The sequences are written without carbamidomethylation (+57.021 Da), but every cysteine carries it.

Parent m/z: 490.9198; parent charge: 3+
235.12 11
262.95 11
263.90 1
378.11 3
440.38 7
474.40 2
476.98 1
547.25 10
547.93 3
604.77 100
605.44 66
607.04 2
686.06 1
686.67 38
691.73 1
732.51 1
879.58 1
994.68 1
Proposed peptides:
1) VYDVDFGFGRPAK - 99%
Calculated monoisotopic mass: 1469.7303 Da
Peak identities: y7 732.51, y8 879.58, y8^2 440.38, y9 994.68, y10^2 547.25, y11^2 604.77, y12^2 686.67, b2 262.95, b3 378.11, a2 235.12

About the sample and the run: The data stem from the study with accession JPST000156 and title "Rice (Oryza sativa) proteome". The sample was prepared from Oryza sativa. Conditions of this sample: material: undifferentiated cultured cells; extract: tryptic digest; fraction: IEF fraction 4. The sample was digested using trypsin. Mass spectrometer: LTQ Orbitrap. Expect fragment mass errors of up to 0.5 m/z.